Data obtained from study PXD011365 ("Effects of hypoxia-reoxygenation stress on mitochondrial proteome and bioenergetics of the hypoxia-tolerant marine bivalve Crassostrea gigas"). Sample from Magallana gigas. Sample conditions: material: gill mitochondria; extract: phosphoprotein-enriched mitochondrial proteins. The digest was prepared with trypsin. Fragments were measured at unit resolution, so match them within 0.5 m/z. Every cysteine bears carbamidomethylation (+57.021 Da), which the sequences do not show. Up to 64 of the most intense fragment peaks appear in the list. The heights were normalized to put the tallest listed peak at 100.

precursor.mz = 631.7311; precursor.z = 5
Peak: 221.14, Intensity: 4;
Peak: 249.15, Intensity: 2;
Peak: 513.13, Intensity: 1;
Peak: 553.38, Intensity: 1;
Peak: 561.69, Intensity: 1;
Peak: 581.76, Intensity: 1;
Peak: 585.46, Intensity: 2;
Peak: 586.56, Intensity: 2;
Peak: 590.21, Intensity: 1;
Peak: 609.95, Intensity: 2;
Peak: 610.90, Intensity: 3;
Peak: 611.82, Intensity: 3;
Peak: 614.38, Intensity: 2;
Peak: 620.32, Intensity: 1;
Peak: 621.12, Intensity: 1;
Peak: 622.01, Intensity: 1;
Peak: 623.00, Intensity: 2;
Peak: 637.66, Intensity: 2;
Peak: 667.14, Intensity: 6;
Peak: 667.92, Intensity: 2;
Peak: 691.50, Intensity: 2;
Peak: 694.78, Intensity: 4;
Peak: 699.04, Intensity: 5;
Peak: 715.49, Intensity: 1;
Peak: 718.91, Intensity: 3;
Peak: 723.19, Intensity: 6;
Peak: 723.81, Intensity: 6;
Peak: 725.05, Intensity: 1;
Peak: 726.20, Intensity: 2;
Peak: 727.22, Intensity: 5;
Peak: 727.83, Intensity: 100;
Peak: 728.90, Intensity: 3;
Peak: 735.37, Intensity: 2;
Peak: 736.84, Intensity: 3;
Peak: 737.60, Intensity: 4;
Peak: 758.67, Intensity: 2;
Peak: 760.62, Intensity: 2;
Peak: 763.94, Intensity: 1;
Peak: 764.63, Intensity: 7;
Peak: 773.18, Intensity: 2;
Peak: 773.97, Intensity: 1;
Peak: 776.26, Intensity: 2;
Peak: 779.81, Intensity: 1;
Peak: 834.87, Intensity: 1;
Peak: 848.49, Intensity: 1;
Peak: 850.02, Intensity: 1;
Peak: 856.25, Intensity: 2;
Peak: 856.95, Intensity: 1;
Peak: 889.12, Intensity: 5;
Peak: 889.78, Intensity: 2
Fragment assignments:
a_2: 221.14
b_2: 249.15
b_13^2: 737.60
Suggested sequence: TFNQVEVKPEMIGHYLGEFSITYKPVK (confidence 90%)
PTMs: none
Chemical formula: C147H224N34O41S
Monoisotopic mass: 3153.6209 Da
Explained intensity: 5%
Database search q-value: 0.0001